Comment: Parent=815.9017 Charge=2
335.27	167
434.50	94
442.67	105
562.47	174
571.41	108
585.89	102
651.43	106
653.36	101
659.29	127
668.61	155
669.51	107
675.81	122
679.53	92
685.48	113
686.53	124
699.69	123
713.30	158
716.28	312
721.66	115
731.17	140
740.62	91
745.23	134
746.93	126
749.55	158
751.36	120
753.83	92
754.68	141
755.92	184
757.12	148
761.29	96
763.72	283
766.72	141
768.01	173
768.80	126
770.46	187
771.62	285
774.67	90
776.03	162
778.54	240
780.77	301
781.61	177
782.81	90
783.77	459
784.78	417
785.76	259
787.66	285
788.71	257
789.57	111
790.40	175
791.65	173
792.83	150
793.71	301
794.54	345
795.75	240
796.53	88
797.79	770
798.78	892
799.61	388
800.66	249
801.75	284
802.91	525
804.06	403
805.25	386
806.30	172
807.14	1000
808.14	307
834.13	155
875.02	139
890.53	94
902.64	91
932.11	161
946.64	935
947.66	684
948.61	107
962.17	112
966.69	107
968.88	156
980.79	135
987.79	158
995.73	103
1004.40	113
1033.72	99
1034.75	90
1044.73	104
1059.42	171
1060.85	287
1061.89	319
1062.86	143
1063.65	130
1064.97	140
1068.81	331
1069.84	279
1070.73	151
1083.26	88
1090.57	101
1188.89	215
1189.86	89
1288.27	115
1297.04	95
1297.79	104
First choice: EALEQNPQSAEVTSK (0.99)
Calculated monoisotopic mass: 1629.7846 Da; From protein: Uncharacterized protein (SELMODRAFT_431716, D8TDJ9); Order not shown by the fragments: E1-A2, L3-E4, P7-Q8, S9-A10, T13-K15
Annotated peaks: 335.27: y3, 434.50: y4, 721.66: y7, 946.64: y9, 1060.85: y10, 1188.89: y11, 716.28: y13^2, 571.41: b5, 685.48: b6, 1068.81: b10, 668.61: b6-17, 807.14: parent-18^2, 947.66: y9 M+1, 1069.84: b10 M+1, 1189.86: y11 M+1

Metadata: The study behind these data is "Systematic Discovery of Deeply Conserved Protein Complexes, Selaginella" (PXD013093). Species of origin: Selaginella moellendorffii. The protease used was trypsin. These spectra were measured on Orbitrap Fusion Lumos. The fragment scans are low resolution (about ±0.5 m/z).